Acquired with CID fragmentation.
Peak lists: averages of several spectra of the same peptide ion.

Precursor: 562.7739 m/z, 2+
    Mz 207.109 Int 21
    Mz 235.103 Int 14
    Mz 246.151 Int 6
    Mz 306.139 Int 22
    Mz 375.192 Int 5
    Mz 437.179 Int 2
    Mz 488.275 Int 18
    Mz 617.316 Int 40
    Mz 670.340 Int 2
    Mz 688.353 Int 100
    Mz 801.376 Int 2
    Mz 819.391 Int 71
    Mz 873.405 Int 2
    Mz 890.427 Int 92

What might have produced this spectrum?
SFAMAELEAR
Confidence: 0.99

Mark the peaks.
246.151 y2 | 375.192 y3 | 488.275 y4 | 617.316 y5 | 688.353 y6 | 819.391 y7 | 890.427 y8 | 235.103 b2 | 306.139 b3 | 437.179 b4 | 670.340 y6-H2O | 801.376 y7-H2O | 873.405 y8-NH3 | 207.109 a2

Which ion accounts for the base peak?
m/z: 688.353 | Ion: y6 | Description: the last 6 residues (AELEAR), charge 1+

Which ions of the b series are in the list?
b2, b3 and b4.

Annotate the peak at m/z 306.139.
The peak at m/z 306.139 belongs to b3, i.e. the first 3 residues (SFA), charge 1+.

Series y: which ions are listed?
y2, y3, y4, y5, y6, y7 and y8.